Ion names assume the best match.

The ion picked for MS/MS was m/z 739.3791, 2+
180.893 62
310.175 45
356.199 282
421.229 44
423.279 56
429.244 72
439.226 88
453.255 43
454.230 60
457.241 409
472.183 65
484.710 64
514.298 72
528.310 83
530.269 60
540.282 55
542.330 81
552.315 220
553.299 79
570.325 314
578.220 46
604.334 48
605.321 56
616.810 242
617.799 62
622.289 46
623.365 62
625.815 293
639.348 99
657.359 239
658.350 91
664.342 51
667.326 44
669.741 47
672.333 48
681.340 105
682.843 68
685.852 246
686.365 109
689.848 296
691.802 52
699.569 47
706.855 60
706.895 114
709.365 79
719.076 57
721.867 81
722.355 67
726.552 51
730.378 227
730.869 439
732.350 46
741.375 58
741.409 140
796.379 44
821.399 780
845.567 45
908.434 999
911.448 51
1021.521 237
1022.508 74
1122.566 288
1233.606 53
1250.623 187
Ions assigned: 310.175 y2 +YK; 667.326 y5 +DEL; 821.399 y7 +PG; 908.434 y8 +S; 1021.521 y9 +L; 1122.566 y10 +T; 1250.623 y11 +Q; 625.815 y11++; 689.848 y12++ +Q; 356.199 b3 +VQQ; 457.241 b4 +T; 570.325 b5 +L; 657.359 b6 +S; 1233.606 y11-NH3; 616.810 y11-H2O++; 681.340 y12-NH3++; 439.226 b4-H2O; 552.315 b5-H2O; 553.299 b5-NH3; 639.348 b6-H2O; 429.244 a4; 542.330 a5; 730.378 precursor-H2O++; 730.869 precursor-NH3++
First choice: VQQTLSPGDELYK
Confidence: 0.99
Competing matches: nothing close
Chemical formula: C65H104N16O23
Monoisotopic mass: 1476.7460 Da
Mass error: -1.6 ppm
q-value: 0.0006
From protein: Peptidoglycan recognition protein 1 (PGLYRP1, Q8SPP7)
Cleavage: one end was not made by the enzyme

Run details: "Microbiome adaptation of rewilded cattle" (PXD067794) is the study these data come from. Sample from Bos taurus. The study examines the gut microbiome of a herd of rewilded cattle foraging on forest plants, grasses and seaweeds, using metagenomics, metaproteomics and plant DNA sequencing. Faecal samples from one collection period were analysed by metaproteomics to see which forages are digested and how microbial functions look. Sample conditions: material: feces; setting: rewilded free-ranging herd, forest and coastal foraging; extract: microbial cell protein, in-gel tryptic digest. Digest: trypsin. For these measurements the instrument was timsTOF Pro.